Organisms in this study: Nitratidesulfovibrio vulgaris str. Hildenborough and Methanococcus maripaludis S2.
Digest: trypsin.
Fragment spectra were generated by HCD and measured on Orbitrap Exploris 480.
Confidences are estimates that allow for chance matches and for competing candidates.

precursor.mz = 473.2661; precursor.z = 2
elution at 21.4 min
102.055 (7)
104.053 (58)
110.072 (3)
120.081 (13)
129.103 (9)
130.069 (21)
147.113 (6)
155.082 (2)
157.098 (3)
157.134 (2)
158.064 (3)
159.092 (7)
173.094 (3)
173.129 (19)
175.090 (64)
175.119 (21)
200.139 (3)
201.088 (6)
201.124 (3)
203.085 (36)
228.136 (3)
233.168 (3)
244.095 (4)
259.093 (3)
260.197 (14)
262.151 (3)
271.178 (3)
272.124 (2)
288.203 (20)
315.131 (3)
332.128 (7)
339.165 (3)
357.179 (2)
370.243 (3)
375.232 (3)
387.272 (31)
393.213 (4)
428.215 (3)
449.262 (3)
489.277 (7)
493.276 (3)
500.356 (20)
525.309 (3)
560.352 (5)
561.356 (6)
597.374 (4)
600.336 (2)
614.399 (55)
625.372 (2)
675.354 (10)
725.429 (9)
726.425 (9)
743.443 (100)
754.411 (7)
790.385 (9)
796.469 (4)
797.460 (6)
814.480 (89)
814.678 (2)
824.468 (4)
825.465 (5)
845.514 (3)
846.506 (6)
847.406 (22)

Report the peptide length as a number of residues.
Length: 8 residues.

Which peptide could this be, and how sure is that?
MAENLVIR
Chance of being right: 0.99
Next best: n/a

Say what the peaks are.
{"imm. E": 102.055, "imm. M": 104.053, "internal-AE-CO": 173.094, "a2+": 175.090, "y1+": 175.119, "internal-NL-CO": 200.139, "internal-AE": 201.088, "b2+": 203.085, "internal-NL": 228.136, "internal-EN": 244.095, "y2-NH3+": 271.178, "y2+": 288.203, "internal-AEN": 315.131, "b3+": 332.128, "internal-ENL-H2O": 339.165, "internal-ENL": 357.179, "y3-NH3+": 370.243, "y3+": 387.272, "internal-AENL": 428.215, "y4+": 500.356, "y5-NH3+": 597.374, "y5+": 614.399, "y6-H2O+": 725.429, "y6+": 743.443, "y7-H2O+": 796.469, "y7-NH3+": 797.460, "y7+": 814.480}

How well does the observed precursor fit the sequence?
Using the theoretical m/z of 473.2629, one obtains an error of +6.7 ppm.

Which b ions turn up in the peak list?
b2 and b3.

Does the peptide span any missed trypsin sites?
None were missed.